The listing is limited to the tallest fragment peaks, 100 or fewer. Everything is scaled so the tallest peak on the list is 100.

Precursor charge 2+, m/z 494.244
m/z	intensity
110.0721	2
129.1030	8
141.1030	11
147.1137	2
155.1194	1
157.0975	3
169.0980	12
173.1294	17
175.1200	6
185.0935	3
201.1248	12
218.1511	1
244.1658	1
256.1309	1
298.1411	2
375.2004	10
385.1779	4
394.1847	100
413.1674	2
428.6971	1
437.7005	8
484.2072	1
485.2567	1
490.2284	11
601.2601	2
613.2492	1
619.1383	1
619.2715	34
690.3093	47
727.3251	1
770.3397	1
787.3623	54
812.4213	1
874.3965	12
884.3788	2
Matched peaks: 175.1200 = y1; 375.2004 = y3; 490.2284 = y4; 619.2715 = y5; 690.3093 = y6; 787.3623 = y7; 394.1847 = y7^2; 874.3965 = y8; 437.7005 = y8^2; 201.1248 = b2; 601.2601 = y5-H2O; 770.3397 = y7-NH3; 385.1779 = y7-H2O^2; 428.6971 = y8-H2O^2; 173.1294 = a2; 141.1030 = PA-CO internal; 157.0975 = SP-CO internal; 169.0980 = PA internal; 185.0935 = SP internal; 256.1309 = SPA internal; 298.1411 = PAE internal; 413.1674 = PAED internal; 484.2072 = PAEDA internal; 613.2492 = PAEDAE internal
Putative IDs:
1. ISPAEDAER	0.99
Mods: none; Elemental formula: C40H66N12O17; Matched intensity: 94%; Measured neutral mass: 986.473 Da

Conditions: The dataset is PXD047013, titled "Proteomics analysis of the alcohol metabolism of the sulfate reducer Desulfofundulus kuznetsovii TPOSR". Species sampled: Desulfofundulus sp. TPOSR. Enzyme used for proteolysis: trypsin. Instrument used: Orbitrap Exploris 480. Fragmentation used: HCD.